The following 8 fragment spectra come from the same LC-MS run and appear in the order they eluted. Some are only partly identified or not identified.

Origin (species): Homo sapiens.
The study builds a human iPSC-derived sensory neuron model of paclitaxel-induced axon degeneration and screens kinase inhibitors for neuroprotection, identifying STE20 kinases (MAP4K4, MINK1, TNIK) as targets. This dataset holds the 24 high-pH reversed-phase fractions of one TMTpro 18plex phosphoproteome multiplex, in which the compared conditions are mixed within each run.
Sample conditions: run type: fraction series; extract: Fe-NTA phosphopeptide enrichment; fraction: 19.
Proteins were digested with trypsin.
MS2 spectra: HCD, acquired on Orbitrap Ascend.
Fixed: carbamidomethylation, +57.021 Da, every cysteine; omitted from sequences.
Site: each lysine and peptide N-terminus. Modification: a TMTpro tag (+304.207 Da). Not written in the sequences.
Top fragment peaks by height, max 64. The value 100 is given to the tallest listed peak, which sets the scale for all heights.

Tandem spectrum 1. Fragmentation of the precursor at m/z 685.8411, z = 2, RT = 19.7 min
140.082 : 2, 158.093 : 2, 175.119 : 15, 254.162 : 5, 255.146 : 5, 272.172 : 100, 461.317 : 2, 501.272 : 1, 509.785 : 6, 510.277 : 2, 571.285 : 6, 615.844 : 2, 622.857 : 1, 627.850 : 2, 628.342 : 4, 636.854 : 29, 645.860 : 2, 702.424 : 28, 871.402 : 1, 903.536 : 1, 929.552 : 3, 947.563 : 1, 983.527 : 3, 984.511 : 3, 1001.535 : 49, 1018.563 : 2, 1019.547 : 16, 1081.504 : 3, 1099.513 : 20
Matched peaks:
158.093	y_1-NH3
175.119	y_1
254.162	y_2-H2O
255.146	y_2-NH3
272.172	y_2
461.317	b_1
501.272	b_7-H3PO4(2+)
571.285	y_5
636.854	p-H3PO4(2+)
702.424	b_4-H3PO4
1001.535	b_7-H3PO4
1081.504	b_7-H2O
1099.513	b_7
Proposed peptide: RTGT(+79.97)PSDPR [moderate] or RT(+79.97)GTPSDPR [very weak]
The fragments leave the site open.

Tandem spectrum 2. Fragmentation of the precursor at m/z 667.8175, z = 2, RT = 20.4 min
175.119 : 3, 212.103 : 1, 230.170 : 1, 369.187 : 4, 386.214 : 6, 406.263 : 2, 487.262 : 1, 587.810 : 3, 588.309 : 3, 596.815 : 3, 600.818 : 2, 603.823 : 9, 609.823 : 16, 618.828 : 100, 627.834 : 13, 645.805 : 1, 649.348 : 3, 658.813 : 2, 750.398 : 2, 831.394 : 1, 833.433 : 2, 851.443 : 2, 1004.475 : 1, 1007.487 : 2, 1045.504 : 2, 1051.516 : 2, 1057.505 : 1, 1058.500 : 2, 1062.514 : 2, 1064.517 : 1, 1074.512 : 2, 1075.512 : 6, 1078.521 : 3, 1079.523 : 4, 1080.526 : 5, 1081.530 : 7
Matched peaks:
175.119	y_1
212.103	int. PN
369.187	y_3-NH3
386.214	y_3
406.263	b_1
487.262	y_4
588.309	y_5
618.828	p-H3PO4(2+)
649.348	b_4-H3PO4
658.813	p-H2O(2+)
750.398	b_5-H3PO4
831.394	y_8-H3PO4
851.443	b_6-H3PO4
Proposed peptide: TS(+79.97)SSTTPNR [weak] or TSSS(+79.97)TTPNR [very weak] or TSS(+79.97)STTPNR [very weak]
The fragments leave the site open.

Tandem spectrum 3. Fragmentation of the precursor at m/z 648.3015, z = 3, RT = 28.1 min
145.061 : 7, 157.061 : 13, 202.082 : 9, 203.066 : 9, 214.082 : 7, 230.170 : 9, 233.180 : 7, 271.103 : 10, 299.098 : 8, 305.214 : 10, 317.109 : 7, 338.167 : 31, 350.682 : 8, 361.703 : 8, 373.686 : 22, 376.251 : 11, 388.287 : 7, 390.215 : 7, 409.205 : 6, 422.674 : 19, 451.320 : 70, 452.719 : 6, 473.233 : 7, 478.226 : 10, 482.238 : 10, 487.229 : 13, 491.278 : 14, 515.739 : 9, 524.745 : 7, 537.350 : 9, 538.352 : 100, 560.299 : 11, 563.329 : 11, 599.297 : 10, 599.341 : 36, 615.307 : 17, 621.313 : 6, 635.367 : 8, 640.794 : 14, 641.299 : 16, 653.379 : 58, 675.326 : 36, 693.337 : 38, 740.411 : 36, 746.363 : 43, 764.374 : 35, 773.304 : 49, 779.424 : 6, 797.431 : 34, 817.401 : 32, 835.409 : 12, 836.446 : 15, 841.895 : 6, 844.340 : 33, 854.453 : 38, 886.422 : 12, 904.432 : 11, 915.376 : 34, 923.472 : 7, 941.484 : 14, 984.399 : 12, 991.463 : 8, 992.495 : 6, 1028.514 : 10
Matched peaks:
145.061	int. SG
202.082	int. SGG
203.066	int. SD
305.214	intact tag
317.109	int. GGSD
361.703	y_4-H2O(2+)
376.251	b_1
390.215	y_5-H2O(2+)
451.320	y_1
491.278	b_2
538.352	y_2
560.299	b_3-H3PO4
635.367	y_3-H2O
653.379	y_3
675.326	b_4-H3PO4
740.411	y_4
746.363	b_5-H3PO4
773.304	b_4
779.424	y_5-H2O
797.431	y_5
817.401	b_6-H3PO4
836.446	y_6-H2O
844.340	b_5
854.453	y_6
904.432	b_7-H3PO4
915.376	b_6
923.472	y_7-H2O
941.484	y_7
984.399	b_7-H2O
991.463	b_8-H3PO4
1028.514	y_8
Proposed peptide: ADS(+79.97)DAASSGGSDSK [very strong]
Modified residues: phosphorylation on S3; Explained intensity: 63%; Order taken from the database: S3-D4

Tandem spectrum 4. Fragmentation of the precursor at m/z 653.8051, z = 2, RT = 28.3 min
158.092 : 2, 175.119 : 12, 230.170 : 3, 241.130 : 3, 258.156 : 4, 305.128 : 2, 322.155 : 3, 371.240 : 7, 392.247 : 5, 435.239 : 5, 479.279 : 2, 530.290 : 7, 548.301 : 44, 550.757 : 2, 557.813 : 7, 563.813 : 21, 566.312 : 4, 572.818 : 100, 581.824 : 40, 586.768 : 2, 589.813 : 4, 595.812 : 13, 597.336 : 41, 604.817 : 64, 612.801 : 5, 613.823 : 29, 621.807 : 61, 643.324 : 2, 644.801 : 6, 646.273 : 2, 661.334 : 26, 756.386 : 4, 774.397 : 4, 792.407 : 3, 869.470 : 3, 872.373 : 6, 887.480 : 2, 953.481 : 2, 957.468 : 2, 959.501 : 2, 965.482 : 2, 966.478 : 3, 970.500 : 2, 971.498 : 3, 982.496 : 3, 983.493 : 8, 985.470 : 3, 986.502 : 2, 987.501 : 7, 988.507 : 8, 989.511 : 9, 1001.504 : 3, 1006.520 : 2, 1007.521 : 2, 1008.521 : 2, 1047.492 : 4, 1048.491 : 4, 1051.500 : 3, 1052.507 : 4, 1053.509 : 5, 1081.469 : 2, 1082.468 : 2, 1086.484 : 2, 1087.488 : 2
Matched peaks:
158.092	y_1-NH3
175.119	y_1
258.156	y_2-CH4SO
305.128	y_2-NH3
322.155	y_2
371.240	y_3-CH4SO
392.247	b_1
435.239	y_3
479.279	b_2
548.301	b_3-H3PO4
597.336	y_5-CH4SO
604.817	p-H3PO4(2+)
621.807	p-CH4SO(2+)
643.324	y_5-H2O
644.801	p-H2O(2+)
646.273	b_3
661.334	y_5
774.397	b_5-H3PO4
872.373	b_5
887.480	b_6-H3PO4
Proposed peptide: SSS(+79.97)PELM(+15.99)R [very strong]
Modified residues: phosphorylation on S3 and oxidation on M7; Explained intensity: 47%; Order taken from the database: P4-E5

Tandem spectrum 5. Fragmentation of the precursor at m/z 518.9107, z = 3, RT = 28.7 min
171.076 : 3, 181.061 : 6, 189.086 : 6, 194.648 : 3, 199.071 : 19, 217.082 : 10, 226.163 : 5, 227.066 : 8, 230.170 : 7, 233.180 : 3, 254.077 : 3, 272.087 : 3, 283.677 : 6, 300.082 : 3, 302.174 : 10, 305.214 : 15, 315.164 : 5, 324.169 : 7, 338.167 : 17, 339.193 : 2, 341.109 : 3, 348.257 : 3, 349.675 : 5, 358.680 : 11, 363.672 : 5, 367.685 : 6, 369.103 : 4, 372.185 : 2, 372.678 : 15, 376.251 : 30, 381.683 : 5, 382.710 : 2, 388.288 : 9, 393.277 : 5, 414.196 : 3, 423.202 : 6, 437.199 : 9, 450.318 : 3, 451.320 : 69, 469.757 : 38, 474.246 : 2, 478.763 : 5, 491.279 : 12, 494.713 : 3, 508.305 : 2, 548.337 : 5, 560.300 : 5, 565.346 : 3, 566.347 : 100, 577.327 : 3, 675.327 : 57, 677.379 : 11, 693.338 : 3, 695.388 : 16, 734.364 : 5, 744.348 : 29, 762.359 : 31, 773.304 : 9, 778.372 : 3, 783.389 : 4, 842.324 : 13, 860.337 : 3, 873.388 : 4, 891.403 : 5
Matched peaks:
189.086	int. SE-CO
199.071	int. SE-H2O
217.082	int. SE
226.163	y_1(2+)
283.677	y_2(2+)
305.214	intact tag
339.193	y_3-H2O(2+)
348.257	a_1
376.251	b_1
382.710	y_4-H2O(2+)
451.320	y_1
491.279	b_2
548.337	y_2-H2O
560.300	b_3-H3PO4
566.347	y_2
675.327	b_4-H3PO4
677.379	y_3-H2O
695.388	y_3
762.359	b_5-H3PO4
773.304	b_4
842.324	b_5-H2O
860.337	b_5
891.403	b_6-H3PO4
Proposed peptide: ADS(+79.97)DSEDK [very strong]
Modified residues: phosphorylation on S3; Explained intensity: 61%; Order taken from the database: S3-D4

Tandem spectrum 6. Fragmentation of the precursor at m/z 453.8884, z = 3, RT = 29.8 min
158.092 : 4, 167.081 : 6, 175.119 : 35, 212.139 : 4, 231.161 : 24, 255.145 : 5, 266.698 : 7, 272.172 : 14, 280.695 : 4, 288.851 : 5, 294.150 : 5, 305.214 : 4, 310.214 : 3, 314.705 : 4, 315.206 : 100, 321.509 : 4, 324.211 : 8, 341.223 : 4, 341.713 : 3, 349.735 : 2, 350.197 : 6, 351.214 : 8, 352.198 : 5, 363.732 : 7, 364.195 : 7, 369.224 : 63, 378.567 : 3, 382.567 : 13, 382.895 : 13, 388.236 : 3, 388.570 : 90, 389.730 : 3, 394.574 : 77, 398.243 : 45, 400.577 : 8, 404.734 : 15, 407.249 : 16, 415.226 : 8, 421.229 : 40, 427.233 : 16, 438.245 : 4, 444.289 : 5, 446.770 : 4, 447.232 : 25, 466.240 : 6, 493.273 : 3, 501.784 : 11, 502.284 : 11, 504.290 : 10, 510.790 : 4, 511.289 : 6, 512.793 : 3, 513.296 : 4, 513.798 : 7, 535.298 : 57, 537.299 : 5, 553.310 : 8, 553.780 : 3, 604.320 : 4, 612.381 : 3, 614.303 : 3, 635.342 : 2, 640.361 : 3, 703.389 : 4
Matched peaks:
158.092	y_1-NH3
175.119	y_1
231.161	b_1(2+)
255.145	y_2-NH3
272.172	y_2
280.695	b_2(2+)
305.214	intact tag
315.206	b_3-H3PO4(2+)
351.214	y_3-H2O
352.198	y_3-NH3
363.732	b_4-H3PO4(2+)
364.195	b_3(2+)
369.224	y_3
421.229	p-H3PO4(3+)
438.245	y_4-H3PO4
447.232	b_5-H3PO4(2+)
535.298	y_5-H3PO4
Proposed peptide: RVS(+79.97)PS(+79.97)PPR [very strong]
Modified residues: phosphorylation on S3 and phosphorylation on S5; Explained intensity: 46%; Order taken from the database: P4-S5

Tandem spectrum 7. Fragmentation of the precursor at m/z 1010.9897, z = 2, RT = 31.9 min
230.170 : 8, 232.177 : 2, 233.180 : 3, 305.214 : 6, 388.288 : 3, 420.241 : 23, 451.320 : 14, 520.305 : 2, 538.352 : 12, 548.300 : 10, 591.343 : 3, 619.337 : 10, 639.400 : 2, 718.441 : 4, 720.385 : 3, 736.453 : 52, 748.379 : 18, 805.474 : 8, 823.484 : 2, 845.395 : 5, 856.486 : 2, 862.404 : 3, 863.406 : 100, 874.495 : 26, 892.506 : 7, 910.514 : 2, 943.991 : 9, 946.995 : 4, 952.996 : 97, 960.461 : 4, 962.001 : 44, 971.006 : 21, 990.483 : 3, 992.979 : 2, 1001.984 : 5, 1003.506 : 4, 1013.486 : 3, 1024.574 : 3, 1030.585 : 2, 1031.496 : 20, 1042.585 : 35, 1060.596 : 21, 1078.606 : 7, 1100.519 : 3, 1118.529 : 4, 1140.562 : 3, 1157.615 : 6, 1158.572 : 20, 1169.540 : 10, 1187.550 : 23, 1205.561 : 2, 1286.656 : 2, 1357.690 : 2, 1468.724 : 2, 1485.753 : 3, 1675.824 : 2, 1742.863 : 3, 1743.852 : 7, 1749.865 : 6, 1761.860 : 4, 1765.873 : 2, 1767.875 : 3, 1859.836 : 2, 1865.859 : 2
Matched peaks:
305.214	intact tag
420.241	b_1
451.320	y_1
520.305	a_2
538.352	y_2
548.300	b_2
591.343	a_3
619.337	b_3
639.400	y_3
718.441	y_4-H2O
720.385	a_4
736.453	y_4
748.379	b_4
805.474	y_5-H3PO4
845.395	b_5-H2O
863.406	b_5
892.506	y_6-H3PO4
960.461	b_6
962.001	p-H3PO4(2+)
990.483	y_6
1001.984	p-H2O(2+)
1003.506	a_7
1013.486	b_7-H2O
1031.496	b_7
1060.596	y_8-H3PO4
1100.519	b_8-H2O
1118.529	b_8
1140.562	y_8-H2O
1158.572	y_8
1187.550	b_9-H3PO4
Proposed peptide: DQAEDPASS(+79.97)PTSK [strong]
Modified residues: phosphorylation on S9; Explained intensity: 60%; Order taken from the database: none

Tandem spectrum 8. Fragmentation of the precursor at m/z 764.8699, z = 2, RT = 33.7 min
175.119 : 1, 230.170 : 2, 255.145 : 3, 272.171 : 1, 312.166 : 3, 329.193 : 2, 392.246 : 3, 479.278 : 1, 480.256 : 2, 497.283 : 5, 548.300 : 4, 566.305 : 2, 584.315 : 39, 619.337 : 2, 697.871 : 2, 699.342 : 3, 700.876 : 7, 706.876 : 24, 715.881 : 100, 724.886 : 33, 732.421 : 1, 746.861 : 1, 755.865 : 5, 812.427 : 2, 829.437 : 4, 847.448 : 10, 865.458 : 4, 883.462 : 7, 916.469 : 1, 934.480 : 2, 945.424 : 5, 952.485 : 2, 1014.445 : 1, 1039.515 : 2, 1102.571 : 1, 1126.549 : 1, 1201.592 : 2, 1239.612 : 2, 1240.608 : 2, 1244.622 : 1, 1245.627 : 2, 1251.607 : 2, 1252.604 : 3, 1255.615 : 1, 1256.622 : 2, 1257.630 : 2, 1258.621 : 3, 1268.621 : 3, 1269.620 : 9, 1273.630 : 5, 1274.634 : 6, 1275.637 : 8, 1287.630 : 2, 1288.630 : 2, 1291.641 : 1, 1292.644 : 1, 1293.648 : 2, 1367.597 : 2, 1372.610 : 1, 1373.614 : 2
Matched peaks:
175.119	y_1
255.145	y_2-NH3
272.171	y_2
312.166	y_3-NH3
329.193	y_3
392.246	b_1
479.278	b_2
480.256	y_5-NH3
497.283	y_5
548.300	b_3-H3PO4
566.305	y_6-H2O
584.315	y_6
619.337	b_4-H3PO4
699.342	y_7
715.881	p-H3PO4(2+)
732.421	b_5-H3PO4
755.865	p-H2O(2+)
812.427	y_8
847.448	b_6-H3PO4
865.458	y_9-H2O
883.462	y_9
934.480	b_7-H3PO4
945.424	b_6
952.485	y_10-H3PO4
1014.445	b_7-H2O
1039.515	y_11-H3PO4
1102.571	b_9-H3PO4
Proposed peptide: SSS(+79.97)ALDSPAGPR [very strong]
Modified residues: phosphorylation on S3; Explained intensity: 60%; Order taken from the database: P8-A9